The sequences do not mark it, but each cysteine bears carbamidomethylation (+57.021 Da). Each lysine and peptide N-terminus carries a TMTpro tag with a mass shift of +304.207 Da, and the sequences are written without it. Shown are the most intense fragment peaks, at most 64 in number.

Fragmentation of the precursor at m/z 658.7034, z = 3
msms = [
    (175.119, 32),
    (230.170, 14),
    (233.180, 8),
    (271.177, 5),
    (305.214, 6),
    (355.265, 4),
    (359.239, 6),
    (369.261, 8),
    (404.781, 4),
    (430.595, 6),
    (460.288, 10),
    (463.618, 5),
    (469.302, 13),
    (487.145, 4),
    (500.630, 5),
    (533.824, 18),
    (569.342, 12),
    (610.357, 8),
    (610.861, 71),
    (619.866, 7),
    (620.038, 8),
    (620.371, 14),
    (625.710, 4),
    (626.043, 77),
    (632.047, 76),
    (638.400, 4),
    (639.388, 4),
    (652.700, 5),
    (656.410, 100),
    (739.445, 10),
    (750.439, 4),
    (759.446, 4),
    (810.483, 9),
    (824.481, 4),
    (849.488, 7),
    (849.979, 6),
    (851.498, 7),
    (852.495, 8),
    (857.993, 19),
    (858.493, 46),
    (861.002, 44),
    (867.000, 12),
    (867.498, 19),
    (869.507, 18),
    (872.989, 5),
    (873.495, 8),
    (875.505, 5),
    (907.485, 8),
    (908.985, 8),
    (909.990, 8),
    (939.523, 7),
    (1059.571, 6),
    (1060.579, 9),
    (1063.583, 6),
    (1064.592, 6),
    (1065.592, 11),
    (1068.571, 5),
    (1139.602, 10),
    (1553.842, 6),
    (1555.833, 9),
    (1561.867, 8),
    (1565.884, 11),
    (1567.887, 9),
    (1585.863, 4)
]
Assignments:
| m/z | ion |
|---|---|
| 175.119 | y1 |
| 271.177 | y2-NH3 |
| 305.214 | whole tag |
| 359.239 | y3 |
| 369.261 | b1++ |
| 404.781 | b2++ |
| 460.288 | y4 |
| 469.302 | b3++ |
| 533.824 | b4++ |
| 569.342 | b5++ |
| 610.861 | b6-H3PO4++ |
| 626.043 | prec-H3PO4+++ |
| 638.400 | y6-H2O |
| 639.388 | y6-NH3 |
| 652.700 | prec-H2O+++ |
| 656.410 | y6 |
| 739.445 | y7-H3PO4 |
| 759.446 | b9-H3PO4++ |
| 810.483 | y8-H3PO4 |
| 851.498 | b11-H3PO4++ |
| 939.523 | y9-H3PO4 |
| 1068.571 | y10-H3PO4 |
| 1139.602 | y11-H3PO4 |
Peptide: KAEEAT(+79.97)PVTALR - near certain
Modified residues: phosphorylation on T6; Chemical formula: C71[13C]14H147N18[15N]4O28P; Calculated monoisotopic mass: 1973.0844 Da; Precursor mass error: +2.0 ppm; Intensity explained: 47%; Bond coverage: 9 of 11

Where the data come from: Species sampled: Mus musculus. Conditions of this sample: material: whole brain; time: postnatal day 21; extract: phosphopeptide immunoaffinity enrichment. The peptides come from proteins digested with trypsin. Which instrument and fragmentation? Orbitrap Fusion and HCD.